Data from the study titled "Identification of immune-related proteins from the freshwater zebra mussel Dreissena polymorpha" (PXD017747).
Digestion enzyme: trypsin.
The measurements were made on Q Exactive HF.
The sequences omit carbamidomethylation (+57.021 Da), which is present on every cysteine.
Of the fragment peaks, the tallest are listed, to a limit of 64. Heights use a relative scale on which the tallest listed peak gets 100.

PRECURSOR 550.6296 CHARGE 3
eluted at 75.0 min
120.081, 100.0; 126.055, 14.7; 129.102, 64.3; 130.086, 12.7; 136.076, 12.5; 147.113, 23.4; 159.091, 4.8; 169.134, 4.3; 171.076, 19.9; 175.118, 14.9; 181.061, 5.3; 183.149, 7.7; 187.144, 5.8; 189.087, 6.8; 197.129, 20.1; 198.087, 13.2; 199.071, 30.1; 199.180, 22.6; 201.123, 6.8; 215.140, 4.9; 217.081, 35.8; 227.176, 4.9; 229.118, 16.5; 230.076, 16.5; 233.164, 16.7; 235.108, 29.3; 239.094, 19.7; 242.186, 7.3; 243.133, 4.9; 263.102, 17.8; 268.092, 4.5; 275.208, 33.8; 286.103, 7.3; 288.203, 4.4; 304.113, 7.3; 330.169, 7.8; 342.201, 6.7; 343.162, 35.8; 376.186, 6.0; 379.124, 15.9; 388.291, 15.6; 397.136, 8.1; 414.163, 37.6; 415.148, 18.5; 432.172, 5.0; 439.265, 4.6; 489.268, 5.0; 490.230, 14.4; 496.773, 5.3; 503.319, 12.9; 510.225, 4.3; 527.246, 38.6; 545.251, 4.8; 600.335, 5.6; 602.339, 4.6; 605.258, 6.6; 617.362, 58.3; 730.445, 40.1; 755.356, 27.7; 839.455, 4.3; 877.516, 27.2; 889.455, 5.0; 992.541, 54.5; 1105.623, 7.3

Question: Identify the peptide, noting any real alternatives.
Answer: QSSELIDFINDIKK
Confidence: 0.99

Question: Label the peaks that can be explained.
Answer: [(120.081, "immonium F"), (129.102, "y1-18"), (617.362, "y5"), (992.541, "y8"), (730.445, "y6"), (527.246, "b5-18"), (414.163, "b4-18"), (217.081, "int. SE"), (343.162, "int. IND"), (275.208, "y2"), (199.071, "b2-17"), (235.108, "int. DF-28"), (755.356, "b7-18"), (877.516, "y7"), (147.113, "y1"), (199.180, "int. LI-28"), (415.148, "b4-17"), (263.102, "int. DF"), (229.118, "int. ID"), (230.076, "int. ND"), (388.291, "y3"), (490.230, "int. DFIN"), (198.087, "b2-18"), (503.319, "y4"), (130.086, "y1-17"), (330.169, "int. SEL"), (1105.623, "y9"), (286.103, "b3-17"), (242.186, "int. IK"), (304.113, "int. SSE"), (189.087, "int. SE-28"), (201.123, "int. ID-28"), (342.201, "int. LID"), (376.186, "int. IDF"), (600.335, "y5-17"), (496.773, "y8^2"), (432.172, "b4"), (489.268, "int. LIDF"), (215.140, "int. EL-28"), (243.133, "int. EL"), (227.176, "int. LI"), (545.251, "b5"), (439.265, "y7^2")]